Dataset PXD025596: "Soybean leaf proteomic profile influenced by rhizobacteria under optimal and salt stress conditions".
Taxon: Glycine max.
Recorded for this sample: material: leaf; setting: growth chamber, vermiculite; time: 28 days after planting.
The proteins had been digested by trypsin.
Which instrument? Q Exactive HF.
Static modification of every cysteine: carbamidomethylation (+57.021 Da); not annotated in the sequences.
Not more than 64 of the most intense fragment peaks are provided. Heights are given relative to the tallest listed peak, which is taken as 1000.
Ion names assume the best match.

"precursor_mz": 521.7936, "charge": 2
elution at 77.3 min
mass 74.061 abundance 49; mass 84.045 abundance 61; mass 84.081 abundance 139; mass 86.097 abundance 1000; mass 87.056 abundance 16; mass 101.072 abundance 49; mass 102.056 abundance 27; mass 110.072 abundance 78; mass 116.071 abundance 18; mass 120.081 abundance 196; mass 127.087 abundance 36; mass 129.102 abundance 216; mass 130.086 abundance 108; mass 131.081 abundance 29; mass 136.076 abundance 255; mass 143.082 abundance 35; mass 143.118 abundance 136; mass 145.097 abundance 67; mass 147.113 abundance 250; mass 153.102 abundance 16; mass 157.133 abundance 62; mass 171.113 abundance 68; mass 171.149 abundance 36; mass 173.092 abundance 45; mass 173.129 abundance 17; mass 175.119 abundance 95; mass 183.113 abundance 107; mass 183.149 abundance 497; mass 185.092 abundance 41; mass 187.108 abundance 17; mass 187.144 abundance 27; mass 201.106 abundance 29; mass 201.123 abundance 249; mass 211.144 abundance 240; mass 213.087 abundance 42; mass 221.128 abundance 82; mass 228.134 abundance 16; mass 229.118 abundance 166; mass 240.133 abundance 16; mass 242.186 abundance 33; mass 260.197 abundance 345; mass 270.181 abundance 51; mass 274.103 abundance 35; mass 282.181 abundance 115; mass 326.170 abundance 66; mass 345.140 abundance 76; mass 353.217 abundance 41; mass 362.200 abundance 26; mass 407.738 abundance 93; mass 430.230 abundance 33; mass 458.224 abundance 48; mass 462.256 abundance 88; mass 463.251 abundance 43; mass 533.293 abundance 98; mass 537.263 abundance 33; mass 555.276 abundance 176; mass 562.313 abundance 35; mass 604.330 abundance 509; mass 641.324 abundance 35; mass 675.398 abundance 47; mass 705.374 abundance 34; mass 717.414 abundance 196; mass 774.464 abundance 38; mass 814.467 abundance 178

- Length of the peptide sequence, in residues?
  10 residues long.

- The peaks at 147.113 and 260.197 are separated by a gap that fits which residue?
  The gap is 113.084, which matches leucine or isoleucine (L/I), residue mass 113.084.

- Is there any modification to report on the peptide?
  No reportable modification.

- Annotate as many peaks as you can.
  147.113 = y1 +K, 260.197 = y2 +I, 462.256 = y4 +SD, 533.293 = y5 +A, 604.330 = y6 +A, 717.414 = y7 +L, 814.467 = y8 +P, 407.738 = y8++, 229.118 = b2 +ID, 326.170 = b3 +P, 129.102 = y1-H2O, 130.086 = y1-NH3, 242.186 = y2-H2O, 201.123 = a2, 143.082 = int. AA, 183.149 = int. PL-CO, 185.092 = int. DP-CO, 211.144 = int. PL, 213.087 = int. DP, 274.103 = int. ASD, 282.181 = int. PLA, 345.140 = int. AASD, 353.217 = int. PLAA, 555.276 = int. PLAASD, 84.081 = immonium K-NH3, 86.097 = immonium L/I

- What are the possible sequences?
  IDPLAASDIK - very high

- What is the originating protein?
  Carboxymethylenebutenolidase homolog (LOC100796954, I1KFZ9), residues 229 to 238.

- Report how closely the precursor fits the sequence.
  We calculate m/z 521.7926, so the error is +1.9 ppm.